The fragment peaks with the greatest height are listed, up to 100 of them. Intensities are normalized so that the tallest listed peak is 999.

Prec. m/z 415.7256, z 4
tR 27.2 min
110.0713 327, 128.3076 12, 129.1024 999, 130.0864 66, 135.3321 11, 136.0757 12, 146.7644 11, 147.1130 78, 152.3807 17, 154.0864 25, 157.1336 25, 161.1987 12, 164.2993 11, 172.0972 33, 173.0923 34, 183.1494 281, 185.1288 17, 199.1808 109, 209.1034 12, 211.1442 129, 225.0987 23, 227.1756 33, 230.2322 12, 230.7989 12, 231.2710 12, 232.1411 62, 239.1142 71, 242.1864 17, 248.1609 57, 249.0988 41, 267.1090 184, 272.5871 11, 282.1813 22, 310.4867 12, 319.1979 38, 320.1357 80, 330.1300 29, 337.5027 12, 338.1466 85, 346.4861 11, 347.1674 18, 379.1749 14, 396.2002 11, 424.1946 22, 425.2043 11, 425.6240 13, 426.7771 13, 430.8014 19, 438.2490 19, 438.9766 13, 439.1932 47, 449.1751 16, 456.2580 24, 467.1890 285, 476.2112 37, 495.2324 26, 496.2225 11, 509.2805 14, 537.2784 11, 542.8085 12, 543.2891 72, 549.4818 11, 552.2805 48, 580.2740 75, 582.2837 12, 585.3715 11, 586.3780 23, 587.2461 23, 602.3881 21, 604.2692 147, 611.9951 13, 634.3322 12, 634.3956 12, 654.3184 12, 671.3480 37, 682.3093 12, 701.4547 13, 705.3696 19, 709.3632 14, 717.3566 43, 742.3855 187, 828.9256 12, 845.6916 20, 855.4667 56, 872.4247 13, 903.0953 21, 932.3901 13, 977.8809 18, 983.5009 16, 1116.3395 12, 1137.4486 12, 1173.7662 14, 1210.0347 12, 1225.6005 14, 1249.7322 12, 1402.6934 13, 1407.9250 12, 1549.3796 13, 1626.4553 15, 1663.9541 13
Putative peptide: HEAEIKPLAQSHATK (prob. 99%)
Modified residues: none | Calculated monoisotopic mass: 1658.8740 Da | Precursor mass error: -0.4 ppm | Matched intensity: 62% | Bond coverage: 12 of 14 | Organism: Homo sapiens | Measured neutral mass: 1658.873 Da
Marked peaks: y1 147.1130, y2 248.1609, y3 319.1979, y4 456.2580, y5 543.2891, y6 671.3480, y7 742.3855, y8 855.4667, b2 267.1090, b3 338.1466, b4 467.1890, b5 580.2740, y1-H2O 129.1024, y1-NH3 130.0864, y4-H2O 438.2490, y6-NH3 654.3184, b2-H2O 249.0988, b3-H2O 320.1357, b4-H2O 449.1751, a2 239.1142, a4 439.1932, a5 552.2805, PLA internal 282.1813, EAE internal 330.1300, AQSH internal 424.1946, PLAQSH internal 634.3322, imm H 110.0713

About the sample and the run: The origin of the sample is Homo sapiens. Experimental condition: clinical group: histologically normal; time: adult; material: heart; extract: basic reversed-phase peptide fractionation; method: basic reversed-phase fractionation, LTQ Orbitrap Elite; fraction: 17. Precursor fragmentation: HCD.